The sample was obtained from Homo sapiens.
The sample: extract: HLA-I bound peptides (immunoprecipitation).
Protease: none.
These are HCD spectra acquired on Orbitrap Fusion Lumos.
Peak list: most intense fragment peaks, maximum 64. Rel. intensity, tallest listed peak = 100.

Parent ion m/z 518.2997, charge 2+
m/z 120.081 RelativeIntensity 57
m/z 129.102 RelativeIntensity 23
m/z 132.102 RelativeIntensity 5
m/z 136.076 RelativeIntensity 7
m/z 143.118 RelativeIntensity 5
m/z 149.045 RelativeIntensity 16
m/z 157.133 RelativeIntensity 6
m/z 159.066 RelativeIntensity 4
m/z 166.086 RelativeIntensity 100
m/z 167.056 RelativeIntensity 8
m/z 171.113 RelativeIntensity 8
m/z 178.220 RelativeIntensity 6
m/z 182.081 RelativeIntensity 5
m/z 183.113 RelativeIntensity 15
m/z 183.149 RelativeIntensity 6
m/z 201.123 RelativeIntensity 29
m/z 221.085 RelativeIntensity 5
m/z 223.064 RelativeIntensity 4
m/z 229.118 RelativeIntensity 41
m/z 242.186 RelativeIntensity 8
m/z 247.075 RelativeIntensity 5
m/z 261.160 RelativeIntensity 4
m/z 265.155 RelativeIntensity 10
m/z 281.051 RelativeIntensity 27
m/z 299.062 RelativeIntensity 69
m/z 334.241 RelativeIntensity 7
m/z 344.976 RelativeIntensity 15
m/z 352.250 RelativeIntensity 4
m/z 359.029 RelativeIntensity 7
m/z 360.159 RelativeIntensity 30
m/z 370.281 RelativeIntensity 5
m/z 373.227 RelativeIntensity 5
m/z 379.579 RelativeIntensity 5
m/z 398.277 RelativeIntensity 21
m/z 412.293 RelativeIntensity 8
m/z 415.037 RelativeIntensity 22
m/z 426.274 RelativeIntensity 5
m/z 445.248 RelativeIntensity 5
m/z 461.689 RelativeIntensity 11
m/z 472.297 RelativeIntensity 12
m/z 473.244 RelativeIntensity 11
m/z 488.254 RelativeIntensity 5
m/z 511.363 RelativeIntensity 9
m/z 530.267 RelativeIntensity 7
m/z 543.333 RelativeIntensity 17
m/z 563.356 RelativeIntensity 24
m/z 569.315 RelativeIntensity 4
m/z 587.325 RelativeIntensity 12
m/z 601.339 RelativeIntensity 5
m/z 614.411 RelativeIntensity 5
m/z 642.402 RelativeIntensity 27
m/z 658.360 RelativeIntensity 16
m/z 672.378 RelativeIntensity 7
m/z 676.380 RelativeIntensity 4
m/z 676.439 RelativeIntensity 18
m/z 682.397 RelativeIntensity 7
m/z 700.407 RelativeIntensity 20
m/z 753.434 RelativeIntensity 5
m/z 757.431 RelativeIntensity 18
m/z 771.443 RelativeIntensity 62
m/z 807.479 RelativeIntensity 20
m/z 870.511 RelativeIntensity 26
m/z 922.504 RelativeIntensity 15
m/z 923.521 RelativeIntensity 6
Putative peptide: LDMLKVAVF
Est. probability: 0.99
Monoisotopic mass: 1034.5834 Da
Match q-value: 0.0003
Source protein: Piezo-type mechanosensitive ion channel component 1 (PIEZO1, Q92508)
Location: 1155-1163
Neutral mass: 1034.585 Da
Order taken from the database: none
Annotated peaks:
m/z 166.086: y1+
m/z 771.443: b7+
m/z 120.081: imm. F
m/z 229.118: b2+
m/z 360.159: b3+
m/z 201.123: a2+
m/z 870.511: b8+
m/z 563.356: y5+
m/z 398.277: int. KVAV
m/z 807.479: y7+
m/z 700.407: b6+
m/z 676.439: y6+
m/z 922.504: y8+
m/z 472.297: int. MLKV
m/z 473.244: b4+
m/z 265.155: y2+
m/z 412.293: int. LKVA
m/z 171.113: int. VA
m/z 242.186: int. LK
m/z 682.397: b6-H2O+
m/z 445.248: a4+
m/z 753.434: b7-H2O+
m/z 373.227: int. MLK
m/z 488.254: int. DMLK
m/z 601.339: b5+
m/z 143.118: int. VA-CO
m/z 247.075: int. DM